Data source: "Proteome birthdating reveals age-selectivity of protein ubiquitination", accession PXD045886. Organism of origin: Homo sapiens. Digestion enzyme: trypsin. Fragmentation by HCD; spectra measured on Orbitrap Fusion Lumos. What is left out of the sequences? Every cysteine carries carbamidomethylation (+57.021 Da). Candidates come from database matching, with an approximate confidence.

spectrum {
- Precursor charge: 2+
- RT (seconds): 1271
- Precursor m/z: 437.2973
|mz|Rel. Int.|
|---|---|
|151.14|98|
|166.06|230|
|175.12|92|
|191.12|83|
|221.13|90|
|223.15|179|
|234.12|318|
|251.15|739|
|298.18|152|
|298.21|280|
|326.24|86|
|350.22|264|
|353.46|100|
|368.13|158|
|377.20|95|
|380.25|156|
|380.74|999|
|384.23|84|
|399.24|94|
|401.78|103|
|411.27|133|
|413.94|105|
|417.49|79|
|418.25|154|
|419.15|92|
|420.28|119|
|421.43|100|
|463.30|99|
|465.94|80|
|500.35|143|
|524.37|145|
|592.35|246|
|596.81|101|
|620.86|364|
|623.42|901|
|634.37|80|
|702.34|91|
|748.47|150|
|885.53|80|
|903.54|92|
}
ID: LHVLLFK(+4)
Estimated probability: 99%
Other candidates: none
Modifications: a SILAC label on K7; Chemical formula: C44H68[2H]4N10O8; Calculated mass: 872.5786 Da; Bonds covered: 5 of 6; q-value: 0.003; Protein: Caveolae-associated protein 3 (CAVIN3, Q969G5); Position in protein: 122-128; Taxon: Homo sapiens; Order not shown by the fragments: L1-H2
Peaks accounted for:
151.14 y1
223.15 a2
251.15 b2
298.21 y2
326.24 int. VLL
350.22 b3
463.30 b4
524.37 y4